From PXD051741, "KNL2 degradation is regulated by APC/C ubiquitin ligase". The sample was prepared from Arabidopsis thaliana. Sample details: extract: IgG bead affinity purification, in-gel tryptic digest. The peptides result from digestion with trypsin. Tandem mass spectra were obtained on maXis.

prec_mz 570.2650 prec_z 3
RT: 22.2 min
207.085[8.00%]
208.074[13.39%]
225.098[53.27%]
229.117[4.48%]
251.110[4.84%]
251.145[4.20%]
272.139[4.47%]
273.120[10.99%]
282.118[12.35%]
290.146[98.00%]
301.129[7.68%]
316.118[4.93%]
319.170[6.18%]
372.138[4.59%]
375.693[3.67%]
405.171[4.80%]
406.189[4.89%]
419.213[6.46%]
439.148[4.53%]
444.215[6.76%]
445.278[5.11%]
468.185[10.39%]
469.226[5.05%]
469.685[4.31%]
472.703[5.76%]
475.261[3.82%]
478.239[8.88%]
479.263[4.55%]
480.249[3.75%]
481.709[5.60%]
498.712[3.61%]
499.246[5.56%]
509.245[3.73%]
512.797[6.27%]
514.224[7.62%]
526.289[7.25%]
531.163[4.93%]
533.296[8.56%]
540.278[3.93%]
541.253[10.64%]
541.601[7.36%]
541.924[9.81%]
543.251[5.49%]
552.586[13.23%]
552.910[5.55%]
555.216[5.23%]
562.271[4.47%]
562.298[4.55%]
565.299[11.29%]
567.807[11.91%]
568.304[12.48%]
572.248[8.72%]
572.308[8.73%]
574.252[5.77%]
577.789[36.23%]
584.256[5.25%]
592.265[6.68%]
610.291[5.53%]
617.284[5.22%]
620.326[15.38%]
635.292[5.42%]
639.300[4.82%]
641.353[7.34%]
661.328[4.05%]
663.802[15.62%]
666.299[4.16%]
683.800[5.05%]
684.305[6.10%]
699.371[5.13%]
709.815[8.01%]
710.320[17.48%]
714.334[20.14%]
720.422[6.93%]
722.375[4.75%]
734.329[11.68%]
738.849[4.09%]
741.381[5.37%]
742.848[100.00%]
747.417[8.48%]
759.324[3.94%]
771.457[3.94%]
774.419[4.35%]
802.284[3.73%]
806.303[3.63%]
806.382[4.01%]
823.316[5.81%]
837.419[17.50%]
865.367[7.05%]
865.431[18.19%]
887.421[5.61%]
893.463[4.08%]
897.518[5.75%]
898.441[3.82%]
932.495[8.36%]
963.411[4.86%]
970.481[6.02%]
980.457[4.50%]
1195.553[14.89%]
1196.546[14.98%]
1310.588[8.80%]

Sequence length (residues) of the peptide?
Its length is 15 residues.

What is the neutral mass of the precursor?
1707.773 Da = 3 × (m/z − 1.00728).

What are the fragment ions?
290.146	y2 +DR
405.171	y3 +D
577.789	y9++
635.292	y10++ +D
663.802	y11++ +G
714.334	y12++ +T
742.848	y13++ +G
541.253	y14+++ +H
225.098	b2 +SH
282.118	b3 +G
555.216	b6 +TGD
710.320	b13++
272.139	y2-H2O
273.120	y2-NH3
584.256	y5-NH3
837.419	y7-NH3
419.213	y7-NH3++
734.329	y13-NH3++
207.085	b2-H2O
468.185	b9-NH3++
759.324	b14-NH3++
301.129	internal NW

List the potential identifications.
SHGTGDNWPRPVDDR (prob. 99%)